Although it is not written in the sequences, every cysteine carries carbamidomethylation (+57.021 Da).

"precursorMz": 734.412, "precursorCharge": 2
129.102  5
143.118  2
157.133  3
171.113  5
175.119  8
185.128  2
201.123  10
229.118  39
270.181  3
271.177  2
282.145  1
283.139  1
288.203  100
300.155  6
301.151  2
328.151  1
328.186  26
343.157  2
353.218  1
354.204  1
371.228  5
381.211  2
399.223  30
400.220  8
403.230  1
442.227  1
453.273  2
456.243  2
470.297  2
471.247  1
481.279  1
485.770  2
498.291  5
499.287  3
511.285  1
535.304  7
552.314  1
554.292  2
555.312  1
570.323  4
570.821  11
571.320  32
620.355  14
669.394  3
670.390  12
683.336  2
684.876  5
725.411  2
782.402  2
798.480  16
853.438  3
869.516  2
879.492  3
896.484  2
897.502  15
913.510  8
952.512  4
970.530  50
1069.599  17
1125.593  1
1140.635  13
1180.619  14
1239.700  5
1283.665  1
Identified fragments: {"175.119": "y(1) +R", "288.203": "y(2) +I", "403.230": "y(3) +D", "571.320": "y(5) +PA", "670.390": "y(6) +V", "798.480": "y(7) +K", "913.510": "y(8) +D", "970.530": "y(9) +G", "485.770": "y(9)++", "1069.599": "y(10) +V", "535.304": "y(10)++", "1140.635": "y(11) +A", "570.821": "y(11)++", "1239.700": "y(12) +V", "620.355": "y(12)++", "684.876": "y(13)++ +E", "229.118": "b(2) +VE", "328.186": "b(3) +V", "399.223": "b(4) +A", "498.291": "b(5) +V", "555.312": "b(6) +G", "897.502": "b(9) +DKV", "1180.619": "b(12) +PAD", "271.177": "y(2)-NH3", "554.292": "y(5)-NH3", "896.484": "y(8)-NH3", "952.512": "y(9)-H2O", "381.211": "b(4)-H2O", "879.492": "b(9)-H2O", "201.123": "a(2)", "371.228": "a(4)", "470.297": "a(5)", "725.411": "precursor-H2O++", "143.118": "int(VA-CO)", "171.113": "int(VA)", "270.181": "int(VAV)", "282.145": "int(EVA-H2O)", "300.155": "int(EVA)", "301.151": "int(GDK)", "400.220": "int(VGDK)"}
Suggested sequence: VEVAVGDKVPADIR, probability 50% or VEVAVGDKVPADLR, probability 50%
Precursor neutral mass: 1466.809 Da

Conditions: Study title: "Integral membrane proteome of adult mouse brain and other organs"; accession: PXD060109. Sample: Mus musculus. Sample details: genotype: wild type; material: skeletal muscle; extract: integral membrane fraction (carbonate-extracted); time: adult. Digestion enzyme: trypsin.